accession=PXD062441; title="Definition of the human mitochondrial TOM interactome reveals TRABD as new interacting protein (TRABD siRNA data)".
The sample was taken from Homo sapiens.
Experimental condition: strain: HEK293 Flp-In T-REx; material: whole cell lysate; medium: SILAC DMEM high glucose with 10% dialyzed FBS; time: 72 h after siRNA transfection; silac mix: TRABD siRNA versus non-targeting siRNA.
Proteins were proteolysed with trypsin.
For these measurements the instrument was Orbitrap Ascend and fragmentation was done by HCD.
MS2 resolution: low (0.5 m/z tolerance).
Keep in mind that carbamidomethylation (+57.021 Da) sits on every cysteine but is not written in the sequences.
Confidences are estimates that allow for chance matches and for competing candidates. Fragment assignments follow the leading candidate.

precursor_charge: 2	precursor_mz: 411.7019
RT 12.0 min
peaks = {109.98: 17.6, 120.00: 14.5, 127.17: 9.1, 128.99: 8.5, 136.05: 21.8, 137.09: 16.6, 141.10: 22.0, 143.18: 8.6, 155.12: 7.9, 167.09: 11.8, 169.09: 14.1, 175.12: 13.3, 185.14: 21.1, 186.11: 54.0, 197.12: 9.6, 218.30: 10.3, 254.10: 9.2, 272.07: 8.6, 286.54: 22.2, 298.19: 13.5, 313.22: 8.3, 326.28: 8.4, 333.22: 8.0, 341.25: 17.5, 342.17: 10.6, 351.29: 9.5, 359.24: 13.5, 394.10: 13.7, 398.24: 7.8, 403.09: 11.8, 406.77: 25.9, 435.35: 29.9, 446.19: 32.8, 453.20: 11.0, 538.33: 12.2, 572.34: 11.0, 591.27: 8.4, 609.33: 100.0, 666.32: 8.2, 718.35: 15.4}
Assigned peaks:
y1 +R(+10)	185.14
y2 +S	272.07
y4 +SS	446.19
y5 +Y	609.33
y1-H2O	167.09
y2-H2O	254.10
y3-H2O	341.25
y5-H2O	591.27
b2-NH3	197.12
a2	186.11
y3 or b3-H2O	359.24
Imm-Y	136.05
Match: NVYSSSR(+10) (very high, 99%)
Modified residues: a heavy SILAC label on R7
Precursor error: -1.8 ppm
Share of listed intensity explained: 45%
Cleavages seen: 4 of 6
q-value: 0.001
Taxon: Homo sapiens
Precursor neutral mass: 821.389 Da
Residues the ladder does not order: N1-V2